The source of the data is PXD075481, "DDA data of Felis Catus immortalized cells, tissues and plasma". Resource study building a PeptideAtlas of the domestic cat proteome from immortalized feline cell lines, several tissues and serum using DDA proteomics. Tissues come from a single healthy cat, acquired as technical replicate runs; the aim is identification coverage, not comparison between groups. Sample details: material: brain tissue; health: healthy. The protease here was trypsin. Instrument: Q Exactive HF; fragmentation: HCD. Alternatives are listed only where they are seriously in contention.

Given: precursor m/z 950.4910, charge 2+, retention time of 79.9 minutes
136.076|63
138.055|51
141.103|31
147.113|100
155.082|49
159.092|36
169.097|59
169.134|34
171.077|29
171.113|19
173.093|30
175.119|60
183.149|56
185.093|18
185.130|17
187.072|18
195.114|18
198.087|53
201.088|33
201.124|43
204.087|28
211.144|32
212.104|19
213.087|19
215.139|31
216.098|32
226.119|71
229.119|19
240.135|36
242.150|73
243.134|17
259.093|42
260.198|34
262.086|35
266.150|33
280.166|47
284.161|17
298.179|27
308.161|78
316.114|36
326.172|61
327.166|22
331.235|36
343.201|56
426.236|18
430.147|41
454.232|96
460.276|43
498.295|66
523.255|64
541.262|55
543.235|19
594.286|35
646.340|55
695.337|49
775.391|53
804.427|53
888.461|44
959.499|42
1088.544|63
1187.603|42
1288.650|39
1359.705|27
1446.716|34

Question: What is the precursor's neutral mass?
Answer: Subtract 1.00728 from the m/z and multiply the result by 2: 1898.967 Da.

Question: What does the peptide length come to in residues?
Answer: It has 18 residues.

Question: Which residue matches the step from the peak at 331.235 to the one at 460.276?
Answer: That is a gap of 129.041, so it matches glutamate (E) (residue mass 129.043).

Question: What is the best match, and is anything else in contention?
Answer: (pyro)-QTLQSATVEAIEADEAIK
Match probability: 99%

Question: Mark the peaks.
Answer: 147.11 -> y1 | 155.08 -> int AT-H2O | 173.09 -> int AT | 185.09 -> a2 | 185.13 -> int AI | 187.07 -> int AD | 198.09 -> int QS-H2O | 201.09 -> int EA | 201.12 -> int TV | 213.09 -> b2 | 215.14 -> int TL | 216.10 -> int QS | 229.12 -> int VE | 242.15 -> int LQ | 243.13 -> int IE | 260.20 -> y2 | 298.18 -> a3 | 308.16 -> b3-H2O | 316.11 -> int EAD | 326.17 -> b3 | 331.24 -> y3 | 343.20 -> int TLQ | 426.24 -> a4 | 454.23 -> b4 | 460.28 -> y4 | 523.26 -> b5-H2O | 541.26 -> b5 | 594.29 -> b6-H2O | 646.34 -> y6 | 695.34 -> b7-H2O | 775.39 -> y7 | 888.46 -> y8 | 959.50 -> y9 | 1088.54 -> y10 | 1187.60 -> y11 | 1288.65 -> y12 | 1359.71 -> y13 | 1446.72 -> y14

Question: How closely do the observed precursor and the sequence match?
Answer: The calculated m/z comes out at 950.4809, for an error of +10.6 ppm.

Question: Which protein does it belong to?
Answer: Serine/threonine-protein phosphatase (PPP3CA, A0ABI7YKJ5), residues 442 to 459.

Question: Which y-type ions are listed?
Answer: y1, y2, y3, y4, y6, y7, y8, y9, y10, y11, y12, y13 and y14.

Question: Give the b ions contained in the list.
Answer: b2, b3, b4 and b5.